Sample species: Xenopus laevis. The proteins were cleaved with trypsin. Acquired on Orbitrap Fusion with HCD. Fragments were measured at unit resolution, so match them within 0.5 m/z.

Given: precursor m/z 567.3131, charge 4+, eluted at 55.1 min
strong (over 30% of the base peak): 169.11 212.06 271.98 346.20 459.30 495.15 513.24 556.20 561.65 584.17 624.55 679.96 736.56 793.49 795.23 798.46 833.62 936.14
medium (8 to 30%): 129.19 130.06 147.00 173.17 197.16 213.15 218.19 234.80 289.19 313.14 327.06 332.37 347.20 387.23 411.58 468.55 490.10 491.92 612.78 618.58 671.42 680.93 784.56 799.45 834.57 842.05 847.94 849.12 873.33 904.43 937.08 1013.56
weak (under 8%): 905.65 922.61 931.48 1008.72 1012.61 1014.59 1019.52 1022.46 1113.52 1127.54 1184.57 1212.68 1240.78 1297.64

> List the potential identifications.
RDPGSAPNLGDRVPYVIIGAAK, 99%

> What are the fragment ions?
a(1) or y(1)-18: 129.19
y(1): 147.00
y(2): 218.19
b(2): 271.98
y(3): 289.19
y(4): 346.20
y(5): 459.30
b(5)-18: 495.15
b(5): 513.24
y(16)^3+: 561.65
b(6): 584.17
b(12)^2+: 618.58
y(7): 671.42
y(13)^2+: 679.96
y(14)^2+: 736.56
y(15)-18^2+: 784.56
y(15)^2+: 793.49
b(8): 795.23
b(15)^2+: 798.46
y(16)^2+: 842.05
b(16)^2+: 847.94
b(17)^2+: 904.43
y(9): 931.48
y(10)-18: 1012.61
y(10)-17: 1013.56
y(10)-17 iso1: 1014.59

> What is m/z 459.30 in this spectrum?
The peak at m/z 459.30 belongs to y(5), i.e. the last 5 residues (IGAAK), charge 1+.

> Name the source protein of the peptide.
DNA polymerase (pold1.L, Q642R8), residues 915 to 936; it is shared, with other genes numbering 2.

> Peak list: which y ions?
y1, y2, y3, y4, y5, y7, y9, y13, y14, y15 and y16.

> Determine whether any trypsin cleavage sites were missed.
2: after R1 and R12.